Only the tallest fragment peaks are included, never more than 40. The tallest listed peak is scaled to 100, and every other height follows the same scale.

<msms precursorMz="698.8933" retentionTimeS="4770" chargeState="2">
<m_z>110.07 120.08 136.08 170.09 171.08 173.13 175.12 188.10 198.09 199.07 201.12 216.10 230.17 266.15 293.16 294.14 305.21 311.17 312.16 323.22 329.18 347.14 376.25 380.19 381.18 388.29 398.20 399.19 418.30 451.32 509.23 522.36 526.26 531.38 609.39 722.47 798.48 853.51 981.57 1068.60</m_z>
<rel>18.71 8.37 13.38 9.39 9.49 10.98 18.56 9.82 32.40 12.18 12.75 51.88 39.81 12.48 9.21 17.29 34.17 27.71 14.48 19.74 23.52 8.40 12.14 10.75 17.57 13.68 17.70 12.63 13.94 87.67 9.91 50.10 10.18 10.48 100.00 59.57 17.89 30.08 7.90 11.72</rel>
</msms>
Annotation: y1 +K(tmtpro) at 451.32; y2 +A at 522.36; y3 +S at 609.39; y4 +L at 722.47; y5 +M at 853.51; y6 +Q at 981.57; y7 +S at 1068.60; b2 +QS at 216.10; b3 +L at 329.18; b2-H2O at 198.09; b2-NH3 at 199.07; b3-H2O at 311.17; b3-NH3 at 312.16; b4-H2O at 398.20; b4-NH3 at 399.19; b5-H2O at 526.26; a2 at 188.10; int(SL-CO) at 173.13; int(SL) at 201.12; int(SQM) at 347.14; cleaved tag at 305.21
First choice: QSLSQMLSAK(tmtpro), probability 0.99
Theoretical neutral mass: 1395.7716 Da; Precursor mass error: +0.3 ppm; Backbone bonds with an ion: 8 of 9; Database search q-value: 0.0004; From protein: Coatomer subunit beta (Copb1, Q9JIF7); Protein's organism: Mus musculus; Precursor neutral mass: 1395.772 Da

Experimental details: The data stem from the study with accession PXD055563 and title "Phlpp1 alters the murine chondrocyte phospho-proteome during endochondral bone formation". The sample analysed here came from Mus musculus. The sample: material: chondrocytes; extract: total protein (unenriched); fraction: 06. The proteins were cleaved with trypsin. The instrument was Orbitrap Fusion Lumos.